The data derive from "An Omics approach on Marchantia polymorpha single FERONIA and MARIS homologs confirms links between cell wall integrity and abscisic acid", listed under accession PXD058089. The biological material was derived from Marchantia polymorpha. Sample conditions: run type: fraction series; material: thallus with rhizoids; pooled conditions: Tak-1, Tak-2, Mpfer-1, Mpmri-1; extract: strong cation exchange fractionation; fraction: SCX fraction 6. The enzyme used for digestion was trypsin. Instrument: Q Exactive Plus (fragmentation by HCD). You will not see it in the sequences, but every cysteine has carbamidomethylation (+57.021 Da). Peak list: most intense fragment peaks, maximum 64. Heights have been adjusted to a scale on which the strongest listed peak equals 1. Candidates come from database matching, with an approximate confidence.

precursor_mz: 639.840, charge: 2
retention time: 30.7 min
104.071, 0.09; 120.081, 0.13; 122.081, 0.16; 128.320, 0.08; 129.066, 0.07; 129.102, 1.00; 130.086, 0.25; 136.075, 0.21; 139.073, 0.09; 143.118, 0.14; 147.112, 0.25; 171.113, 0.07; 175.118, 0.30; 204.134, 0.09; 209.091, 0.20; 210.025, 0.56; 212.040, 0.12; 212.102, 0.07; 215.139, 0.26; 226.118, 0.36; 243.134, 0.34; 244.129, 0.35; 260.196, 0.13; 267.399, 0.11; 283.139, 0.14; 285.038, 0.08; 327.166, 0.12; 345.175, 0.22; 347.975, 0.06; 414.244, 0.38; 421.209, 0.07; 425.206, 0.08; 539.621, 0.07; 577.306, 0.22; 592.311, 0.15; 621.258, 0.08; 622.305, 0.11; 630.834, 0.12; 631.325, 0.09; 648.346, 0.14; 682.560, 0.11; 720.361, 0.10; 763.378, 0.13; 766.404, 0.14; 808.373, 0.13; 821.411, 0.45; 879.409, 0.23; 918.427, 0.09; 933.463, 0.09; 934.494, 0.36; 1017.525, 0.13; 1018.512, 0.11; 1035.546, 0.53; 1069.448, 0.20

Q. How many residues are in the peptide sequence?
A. Number of residues: 11.

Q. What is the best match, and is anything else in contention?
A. DKTLTQTCALK
How sure: near certain

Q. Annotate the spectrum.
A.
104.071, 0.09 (?); 120.081, 0.13 (?); 122.081, 0.16 (?); 128.320, 0.08 (?); 129.066, 0.07 (?); 129.102, 1.00 (y1-18); 130.086, 0.25 (y1-17); 136.075, 0.21 (?); 139.073, 0.09 (?); 143.118, 0.14 (?); 147.112, 0.25 (y1); 171.113, 0.07 (?); 175.118, 0.30 (?); 204.134, 0.09 (?); 209.091, 0.20 (?); 210.025, 0.56 (?); 212.040, 0.12 (?); 212.102, 0.07 (?); 215.139, 0.26 (?); 226.118, 0.36 (b2-18); 243.134, 0.34 (?); 244.129, 0.35 (b2); 260.196, 0.13 (y2); 267.399, 0.11 (?); 283.139, 0.14 (?); 285.038, 0.08 (?); 327.166, 0.12 (b3-18); 345.175, 0.22 (b3); 347.975, 0.06 (?); 414.244, 0.38 (?); 421.209, 0.07 (?); 425.206, 0.08 (?); 539.621, 0.07 (?); 577.306, 0.22 (?); 592.311, 0.15 (y5); 621.258, 0.08 (?); 622.305, 0.11 (?); 630.834, 0.12 (precursor-18^2); 631.325, 0.09 (precursor-17^2); 648.346, 0.14 (?); 682.560, 0.11 (?); 720.361, 0.10 (y6); 763.378, 0.13 (?); 766.404, 0.14 (?); 808.373, 0.13 (?); 821.411, 0.45 (y7); 879.409, 0.23 (?); 918.427, 0.09 (?); 933.463, 0.09 (?); 934.494, 0.36 (y8); 1017.525, 0.13 (y9-18); 1018.512, 0.11 (y9-17); 1035.546, 0.53 (y9); 1069.448, 0.20 (?)